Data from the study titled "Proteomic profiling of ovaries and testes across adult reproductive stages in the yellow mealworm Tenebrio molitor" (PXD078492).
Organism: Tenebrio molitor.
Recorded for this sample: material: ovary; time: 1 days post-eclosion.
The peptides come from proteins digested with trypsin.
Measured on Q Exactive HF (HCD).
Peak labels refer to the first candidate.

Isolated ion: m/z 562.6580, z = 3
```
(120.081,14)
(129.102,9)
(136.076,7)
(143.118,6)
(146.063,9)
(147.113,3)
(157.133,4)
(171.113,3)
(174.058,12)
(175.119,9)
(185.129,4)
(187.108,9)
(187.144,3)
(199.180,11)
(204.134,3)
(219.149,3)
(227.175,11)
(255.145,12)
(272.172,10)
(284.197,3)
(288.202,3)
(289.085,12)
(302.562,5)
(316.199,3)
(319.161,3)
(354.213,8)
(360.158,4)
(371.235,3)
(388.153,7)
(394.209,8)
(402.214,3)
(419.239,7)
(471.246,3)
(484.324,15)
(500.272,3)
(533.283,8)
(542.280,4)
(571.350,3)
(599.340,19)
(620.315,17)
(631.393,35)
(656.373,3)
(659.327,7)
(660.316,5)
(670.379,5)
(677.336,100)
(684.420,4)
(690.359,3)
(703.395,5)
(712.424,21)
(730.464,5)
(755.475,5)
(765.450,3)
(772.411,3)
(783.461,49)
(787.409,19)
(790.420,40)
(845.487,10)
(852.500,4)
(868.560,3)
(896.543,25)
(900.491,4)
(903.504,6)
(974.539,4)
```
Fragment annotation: {"imm. F": 120.08, "internal LG-CO": 143.12, "internal IA-CO": 157.13, "internal LG": 171.11, "y1": 175.12, "internal IA": 185.13, "internal IL-CO": 199.18, "internal IL": 227.18, "y2-NH3": 255.15, "y2": 272.17, "internal VIA": 284.20, "y3-NH3": 402.21, "y3": 419.24, "internal LEEV": 471.25, "b4": 500.27, "y4": 533.28, "b5": 599.34, "y5": 620.32, "y6-H2O": 659.33, "y6-NH3": 660.32, "y6": 677.34, "b6": 712.42, "b7-H2O": 765.45, "y7-H2O": 772.41, "b7": 783.46, "y7": 790.42, "b8": 896.54, "y8": 903.50, "y9": 974.54}
Assignment: KLEEVIAILGSNFPR
How sure: 99%
Other contenders: none
Molecular formula: C77H128N20O22 | Monoisotopic mass: 1684.9512 Da | Matched intensity: 63% | Bond coverage: 11 of 14 | Protein: Inosine triphosphate pyrophosphatase (GEV33_013836, A0A8J6L7N5) | Residues: 855-869 | Organism: Tenebrio molitor